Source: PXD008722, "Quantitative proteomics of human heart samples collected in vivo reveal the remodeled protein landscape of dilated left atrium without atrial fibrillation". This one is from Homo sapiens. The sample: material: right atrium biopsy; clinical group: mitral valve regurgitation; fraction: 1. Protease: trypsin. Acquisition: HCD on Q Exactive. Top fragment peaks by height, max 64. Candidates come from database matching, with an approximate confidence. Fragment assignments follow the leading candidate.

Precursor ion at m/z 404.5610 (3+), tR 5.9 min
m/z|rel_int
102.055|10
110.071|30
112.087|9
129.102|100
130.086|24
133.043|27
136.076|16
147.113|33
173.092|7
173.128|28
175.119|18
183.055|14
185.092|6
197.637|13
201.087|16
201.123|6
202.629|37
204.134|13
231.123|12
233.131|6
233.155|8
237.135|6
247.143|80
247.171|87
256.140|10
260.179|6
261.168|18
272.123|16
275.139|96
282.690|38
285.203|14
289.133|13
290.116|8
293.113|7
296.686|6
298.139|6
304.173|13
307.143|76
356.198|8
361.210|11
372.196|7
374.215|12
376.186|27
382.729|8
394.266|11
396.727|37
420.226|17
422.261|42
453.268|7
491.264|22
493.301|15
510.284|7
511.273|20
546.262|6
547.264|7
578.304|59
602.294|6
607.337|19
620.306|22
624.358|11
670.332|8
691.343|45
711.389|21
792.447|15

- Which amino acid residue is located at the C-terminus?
  K, that is, lysine.

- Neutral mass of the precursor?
  The value is 1210.661 Da, the product of (m/z − 1.00728) and 3.

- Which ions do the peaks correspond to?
  102.055 = imm. E, 110.071 = imm. H, 112.087 = imm. R-NH3, 129.102 = y1-H2O, 130.086 = y1-NH3, 133.043 = imm. C(cam), 147.113 = y1, 202.629 = b3-H2O(2+), 261.168 = b4(2+), 272.123 = internal-AEA, 285.203 = b2, 289.133 = y2-H2O, 290.116 = y2-NH3, 296.686 = b5(2+), 307.143 = y2, 361.210 = b6(2+), 394.266 = a3, 396.727 = b7(2+), 420.226 = y3, 422.261 = b3, 453.268 = b8(2+), 491.264 = y4, 602.294 = y5-H2O, 620.306 = y5, 691.343 = y6, 792.447 = b7

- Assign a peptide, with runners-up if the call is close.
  {"RKHVAEAIC[Carbamidomethyl]K": 0.99}

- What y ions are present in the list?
  y1, y2, y3, y4, y5 and y6.

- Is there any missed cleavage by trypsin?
  Cleavage was missed after R1 and K2, for a total of 2.

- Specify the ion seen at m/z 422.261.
  At m/z 422.261 the ion is b3, which denotes the first 3 residues (RKH), charge 1+.